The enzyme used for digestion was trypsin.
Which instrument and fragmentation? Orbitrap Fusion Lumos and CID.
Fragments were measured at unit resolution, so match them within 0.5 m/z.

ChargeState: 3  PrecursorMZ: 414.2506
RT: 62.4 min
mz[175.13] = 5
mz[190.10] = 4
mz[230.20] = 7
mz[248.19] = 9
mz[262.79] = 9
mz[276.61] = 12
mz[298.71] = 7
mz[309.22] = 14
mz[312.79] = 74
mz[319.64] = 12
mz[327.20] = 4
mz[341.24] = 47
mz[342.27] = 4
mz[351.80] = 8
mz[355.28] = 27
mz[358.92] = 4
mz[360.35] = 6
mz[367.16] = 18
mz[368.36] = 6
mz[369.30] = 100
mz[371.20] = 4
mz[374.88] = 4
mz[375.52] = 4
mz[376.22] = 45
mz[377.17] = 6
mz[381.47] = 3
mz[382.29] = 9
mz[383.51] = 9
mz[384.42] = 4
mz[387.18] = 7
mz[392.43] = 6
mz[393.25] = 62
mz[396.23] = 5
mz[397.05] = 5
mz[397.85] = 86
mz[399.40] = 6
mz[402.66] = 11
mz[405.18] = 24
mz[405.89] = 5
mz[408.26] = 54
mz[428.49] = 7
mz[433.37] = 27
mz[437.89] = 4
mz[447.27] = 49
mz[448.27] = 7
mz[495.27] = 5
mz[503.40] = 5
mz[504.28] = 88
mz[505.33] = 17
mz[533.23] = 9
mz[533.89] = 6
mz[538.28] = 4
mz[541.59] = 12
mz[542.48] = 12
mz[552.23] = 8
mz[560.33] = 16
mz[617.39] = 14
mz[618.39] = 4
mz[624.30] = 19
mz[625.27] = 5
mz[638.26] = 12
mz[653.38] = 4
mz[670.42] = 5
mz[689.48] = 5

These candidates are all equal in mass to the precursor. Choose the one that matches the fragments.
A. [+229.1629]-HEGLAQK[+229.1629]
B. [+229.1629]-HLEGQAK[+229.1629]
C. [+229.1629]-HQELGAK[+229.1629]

C, i.e. [+229.1629]-HQELGAK[+229.1629].

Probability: 0.99
Fragment annotation: b2++ (248.19), y4++ (309.22), b3++ (312.79), b1+ (367.16), b4++ (369.30), y1+ (376.22), y1+ M+1 (377.17), b5++ (397.85), precursor-H2O+++ (408.26), b6++ (433.37), y6++ (437.89), y2+ (447.27), y2+ M+1 (448.27), b2+ (495.27), y3+ (504.28), y3+ M+1 (505.33), y4+ (617.39), y4+ M+1 (618.39), b3+ (624.30), b3+ M+1 (625.27)